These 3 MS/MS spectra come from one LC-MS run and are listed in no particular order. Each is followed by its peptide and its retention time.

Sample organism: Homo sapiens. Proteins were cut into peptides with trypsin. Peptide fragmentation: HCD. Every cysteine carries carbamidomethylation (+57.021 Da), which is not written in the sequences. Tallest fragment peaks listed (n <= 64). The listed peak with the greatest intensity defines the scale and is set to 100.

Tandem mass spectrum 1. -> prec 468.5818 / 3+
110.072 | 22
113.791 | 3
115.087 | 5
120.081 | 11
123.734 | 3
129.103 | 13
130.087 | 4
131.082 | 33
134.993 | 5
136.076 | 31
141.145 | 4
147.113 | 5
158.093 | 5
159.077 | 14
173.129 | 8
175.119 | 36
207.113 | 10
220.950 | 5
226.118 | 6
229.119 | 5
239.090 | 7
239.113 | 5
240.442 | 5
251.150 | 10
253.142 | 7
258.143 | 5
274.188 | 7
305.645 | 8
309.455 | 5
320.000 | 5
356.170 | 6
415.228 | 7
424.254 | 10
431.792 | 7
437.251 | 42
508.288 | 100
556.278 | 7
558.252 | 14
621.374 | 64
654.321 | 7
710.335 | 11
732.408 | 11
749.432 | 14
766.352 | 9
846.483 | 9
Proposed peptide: SALDNGPQIAYVR
Conf.: 99%
Other possibilities: none
Explained peaks:
m/z 508.288: y4
m/z 621.374: y5
m/z 437.251: y3
m/z 175.119: y1
m/z 131.082: a2
m/z 136.076: imm. Y
m/z 749.432: y6
m/z 159.077: b2
m/z 558.252: b6
m/z 732.408: y6-NH3
m/z 846.483: y7
m/z 415.228: y7-NH3++
m/z 274.188: y2
m/z 226.118: internal PQ
m/z 229.119: internal LD
m/z 158.093: y1-NH3
Elution time: 36.2 minutes

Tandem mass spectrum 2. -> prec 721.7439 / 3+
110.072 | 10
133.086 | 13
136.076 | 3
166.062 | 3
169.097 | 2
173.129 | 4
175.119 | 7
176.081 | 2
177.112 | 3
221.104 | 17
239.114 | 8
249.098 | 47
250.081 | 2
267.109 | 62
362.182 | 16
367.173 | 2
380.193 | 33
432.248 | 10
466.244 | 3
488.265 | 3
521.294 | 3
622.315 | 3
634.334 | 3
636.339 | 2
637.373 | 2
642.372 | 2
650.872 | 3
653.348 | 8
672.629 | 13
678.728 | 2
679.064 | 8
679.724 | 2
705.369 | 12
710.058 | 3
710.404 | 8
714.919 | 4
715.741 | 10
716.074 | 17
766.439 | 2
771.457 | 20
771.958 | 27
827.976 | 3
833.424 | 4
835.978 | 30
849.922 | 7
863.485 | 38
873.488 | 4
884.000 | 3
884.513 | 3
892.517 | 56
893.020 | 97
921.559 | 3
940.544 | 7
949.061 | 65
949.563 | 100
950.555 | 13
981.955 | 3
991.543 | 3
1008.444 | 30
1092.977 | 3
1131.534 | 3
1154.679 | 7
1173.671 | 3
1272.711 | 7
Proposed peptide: EHILELRPAIQPLNNHIR
Conf.: 99%
Other possibilities: none
Explained peaks:
m/z 949.563: y16++ iso1
m/z 893.020: y15++ iso1
m/z 949.061: y16++
m/z 267.109: b2
m/z 892.517: y15++
m/z 249.098: b2-H2O
m/z 863.485: y7
m/z 380.193: b3
m/z 835.978: y14++
m/z 771.958: y13++ iso1
m/z 771.457: y13++
m/z 716.074: p-NH3+++
m/z 362.182: b3-H2O
m/z 432.248: y7++
m/z 715.741: p-H2O+++
m/z 110.072: imm. H
m/z 653.348: y5
m/z 239.114: a2
m/z 175.119: y1
m/z 1272.711: y11
m/z 1154.679: b10-H2O
m/z 940.544: y16-NH3++
m/z 714.919: y12++
m/z 873.488: b7-H2O
m/z 884.000: y15-NH3++
m/z 650.872: b11++
m/z 622.315: b5
m/z 521.294: b9-H2O++
m/z 991.543: y8
m/z 169.097: internal PA
m/z 678.728: y17+++
m/z 766.439: y6
Elution time: 41.6 minutes

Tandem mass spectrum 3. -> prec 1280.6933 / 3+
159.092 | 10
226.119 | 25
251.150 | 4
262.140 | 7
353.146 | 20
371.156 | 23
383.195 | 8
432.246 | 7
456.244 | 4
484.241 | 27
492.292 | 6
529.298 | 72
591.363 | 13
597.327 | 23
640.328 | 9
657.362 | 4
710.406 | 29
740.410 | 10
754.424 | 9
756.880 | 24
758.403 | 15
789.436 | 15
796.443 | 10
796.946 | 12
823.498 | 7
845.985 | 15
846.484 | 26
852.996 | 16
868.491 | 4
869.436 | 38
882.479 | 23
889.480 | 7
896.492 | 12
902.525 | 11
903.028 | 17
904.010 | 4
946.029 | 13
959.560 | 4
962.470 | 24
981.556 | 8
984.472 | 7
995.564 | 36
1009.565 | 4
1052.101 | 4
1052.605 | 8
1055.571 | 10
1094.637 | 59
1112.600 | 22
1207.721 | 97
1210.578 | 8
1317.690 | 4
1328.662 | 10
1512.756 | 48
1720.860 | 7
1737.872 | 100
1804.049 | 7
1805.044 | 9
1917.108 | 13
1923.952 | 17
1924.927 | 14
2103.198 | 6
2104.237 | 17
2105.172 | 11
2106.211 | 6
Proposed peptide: LHLQVYQLVLPGSELLLWPQPSSEGPSLTQPGLDK
Conf.: 99%
Other possibilities: none
Explained peaks:
m/z 1737.872: y17
m/z 1207.721: b10
m/z 529.298: y5
m/z 1094.637: b9
m/z 1512.756: y15
m/z 869.436: y17++
m/z 995.564: b8
m/z 484.241: internal PGSEL
m/z 846.484: b15++ iso1
m/z 226.119: internal PQ
m/z 962.470: y18++
m/z 756.880: y15++
m/z 597.327: internal PGSELL
m/z 371.156: internal PGSE
m/z 882.479: b7
m/z 1112.600: y11
m/z 903.028: b16++ iso1
m/z 1923.952: y18
m/z 845.985: b15++
m/z 758.403: y7
m/z 789.436: b14++
m/z 591.363: b5
m/z 1917.108: b17
m/z 902.525: b16++
m/z 1055.571: y10
m/z 159.092: imm. W
m/z 1328.662: y13
m/z 754.424: b6
m/z 1805.044: b16 iso1
m/z 640.328: y6-NH3
m/z 383.195: internal PGLD
m/z 1052.605: b18++ iso1
m/z 432.246: y4
m/z 262.140: y2
m/z 1804.049: b16
m/z 1720.860: y17-NH3
m/z 2103.198: b18
m/z 492.292: b4
m/z 251.150: b2
m/z 1052.101: b18++
m/z 657.362: y6
Elution time: 56.4 minutes